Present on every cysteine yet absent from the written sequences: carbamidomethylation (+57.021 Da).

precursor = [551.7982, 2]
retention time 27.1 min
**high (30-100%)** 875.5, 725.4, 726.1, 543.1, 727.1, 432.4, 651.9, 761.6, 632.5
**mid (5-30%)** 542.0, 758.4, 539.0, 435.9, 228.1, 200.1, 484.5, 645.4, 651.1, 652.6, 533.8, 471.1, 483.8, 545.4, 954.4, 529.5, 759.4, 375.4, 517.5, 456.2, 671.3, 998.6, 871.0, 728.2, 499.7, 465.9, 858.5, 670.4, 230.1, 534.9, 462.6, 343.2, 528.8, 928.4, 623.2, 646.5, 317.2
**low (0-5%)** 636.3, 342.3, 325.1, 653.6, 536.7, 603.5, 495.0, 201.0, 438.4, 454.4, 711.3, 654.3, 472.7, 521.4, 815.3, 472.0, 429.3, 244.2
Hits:
  NLNESLGSLR (high)
Modifications: none
Calculated monoisotopic mass: 1101.5778 Da
Intensity explained: 39%
Bonds covered: 9 of 9
Species: Acetobacterium wieringae
Observed mass: 1101.582 Da
Explained peaks: 375.4 y3; 432.4 y4; 545.4 y5; 632.5 y6; 761.6 y7; 875.5 y8; 438.4 y8²⁺; 495.0 y9²⁺; 228.1 b2; 342.3 b3; 471.1 b4; 671.3 b6; 815.3 b8; 928.4 b9; 858.5 y8-NH3; 325.1 b3-NH3; 454.4 b4-NH3; 654.3 b6-NH3; 711.3 b7-NH3; 200.1 a2; 543.1 precursor-H2O²⁺; 472.0 b4+i

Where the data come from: Organisms in this study: Acetobacterium wieringae and Anaerotignum neopropionicum DSM 3847. Recorded for this sample: strain: Acetobacterium wieringae strain JM + Anaerotignum neopropionicum DSM 3847; material: cell pellet; treatment: carbon monoxide with 20 mM acetate; medium: basal medium with 1 mM formate, 0.1 g/L yeast extract, 20 mM acetate, CO/N2/CO2 (50:30:20) headspace; time: day 15; extract: SDS lysate, in-gel trypsin digest; fraction: gel slice 3. The protease used was trypsin. Fragmentation was carried out by CID, with LTQ Orbitrap as the instrument. MS2 resolution: low (0.5 m/z tolerance).